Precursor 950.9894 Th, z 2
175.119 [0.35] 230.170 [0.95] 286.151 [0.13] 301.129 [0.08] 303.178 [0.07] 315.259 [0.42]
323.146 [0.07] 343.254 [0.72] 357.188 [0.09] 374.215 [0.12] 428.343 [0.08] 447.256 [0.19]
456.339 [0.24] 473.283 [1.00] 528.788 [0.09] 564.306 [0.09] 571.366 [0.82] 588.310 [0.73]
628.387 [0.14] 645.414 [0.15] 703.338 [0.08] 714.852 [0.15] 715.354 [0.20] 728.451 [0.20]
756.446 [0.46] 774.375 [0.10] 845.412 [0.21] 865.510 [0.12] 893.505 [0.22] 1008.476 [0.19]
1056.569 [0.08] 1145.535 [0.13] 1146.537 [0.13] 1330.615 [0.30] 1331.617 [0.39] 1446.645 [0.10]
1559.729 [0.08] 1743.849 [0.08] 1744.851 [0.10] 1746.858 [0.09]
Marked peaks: 473.283 -> y4 | 230.170 -> whole tag | 571.366 -> b3 | 588.310 -> y5 | 343.254 -> b1 | 756.446 -> b5 | 315.259 -> a1 | 1331.617 -> y12 M+1 | 175.119 -> y1 | 1330.615 -> y12 | 456.339 -> b2 | 893.505 -> b6 | 845.412 -> y8 | 715.354 -> b11^2+ M+1 | 728.451 -> a5 | 1008.476 -> y9 | 714.852 -> b11^2+ | 628.387 -> b4 | 1146.537 -> y10 M+1 | 286.151 -> y2-17 | 1145.535 -> y10 | 374.215 -> y3 | 865.510 -> a6 | 774.375 -> y7 | 564.306 -> b8^2+ | 528.788 -> b7^2+ | 357.188 -> y3-17 | 301.129 -> internal-HY | 428.343 -> a2 | 703.338 -> y6 | 1056.569 -> b7 | 323.146 -> internal-GQH | 303.178 -> y2
Likeliest peptide: (+229.16)-LIDGQHYAADDVAQR - near certain, 99%
Modified residues: a TMT 6/10/11-plex tag on the N-terminus; Calculated monoisotopic mass: 1899.9642 Da; Error: +0.0 ppm; Explained intensity: 92%; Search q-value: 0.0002; Protein match: Spectrin alpha chain (alpha-Spec, P13395); Position in protein: 536-550; Order not fixed by the main ion series: none

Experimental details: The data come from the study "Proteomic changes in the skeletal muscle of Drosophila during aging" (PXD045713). Sample: Drosophila melanogaster. Sample details: run type: fraction series; strain: w1118; material: thorax (skeletal muscle), male; mixed conditions: age 1 week and 8 weeks; fraction: 11. Digestion: trypsin. The peptide ions were fragmented by HCD; the mass spectrometer was Orbitrap Fusion.